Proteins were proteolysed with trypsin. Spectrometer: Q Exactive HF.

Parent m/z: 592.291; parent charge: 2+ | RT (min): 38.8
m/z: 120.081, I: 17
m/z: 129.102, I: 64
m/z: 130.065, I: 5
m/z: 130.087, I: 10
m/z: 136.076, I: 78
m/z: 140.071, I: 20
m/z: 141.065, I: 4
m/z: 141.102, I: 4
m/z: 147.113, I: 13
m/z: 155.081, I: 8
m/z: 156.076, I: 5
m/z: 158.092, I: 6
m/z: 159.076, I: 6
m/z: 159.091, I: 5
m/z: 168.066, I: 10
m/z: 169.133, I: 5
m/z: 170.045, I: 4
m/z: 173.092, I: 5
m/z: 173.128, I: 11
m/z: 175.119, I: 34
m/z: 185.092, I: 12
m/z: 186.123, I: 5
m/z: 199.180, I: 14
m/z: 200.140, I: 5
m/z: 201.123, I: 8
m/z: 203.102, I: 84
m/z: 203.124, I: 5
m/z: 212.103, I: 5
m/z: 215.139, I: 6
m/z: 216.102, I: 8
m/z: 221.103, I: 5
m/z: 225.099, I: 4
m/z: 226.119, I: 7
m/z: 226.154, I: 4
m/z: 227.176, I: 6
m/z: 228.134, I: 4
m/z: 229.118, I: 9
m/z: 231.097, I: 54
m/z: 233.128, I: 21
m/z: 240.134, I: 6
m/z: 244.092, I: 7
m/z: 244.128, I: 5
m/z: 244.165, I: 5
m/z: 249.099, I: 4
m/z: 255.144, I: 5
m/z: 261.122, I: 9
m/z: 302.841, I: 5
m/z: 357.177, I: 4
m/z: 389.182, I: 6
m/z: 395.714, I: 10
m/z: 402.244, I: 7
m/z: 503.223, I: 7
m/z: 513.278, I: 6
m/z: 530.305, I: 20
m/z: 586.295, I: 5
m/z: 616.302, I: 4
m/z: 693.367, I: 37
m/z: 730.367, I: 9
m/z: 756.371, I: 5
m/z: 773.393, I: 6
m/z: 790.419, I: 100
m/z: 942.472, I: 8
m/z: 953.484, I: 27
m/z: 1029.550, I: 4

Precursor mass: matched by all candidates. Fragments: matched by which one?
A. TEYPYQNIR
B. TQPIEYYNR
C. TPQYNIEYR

Answer: A

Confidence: confident, 99%
Fragment assignments: immonium Y 136.076, y1-NH3 158.092, y1 175.119, NI-CO internal 200.140, a2 203.102, NI internal 228.134, b2 231.097, YP-CO internal 233.128, YP internal 261.122, PYQ internal 389.182, y6++ 395.714, y3 402.244, PYQN internal 503.223, y4-NH3 513.278, y4 530.305, y5 693.367, y6-NH3 773.393, y6 790.419, y7 953.484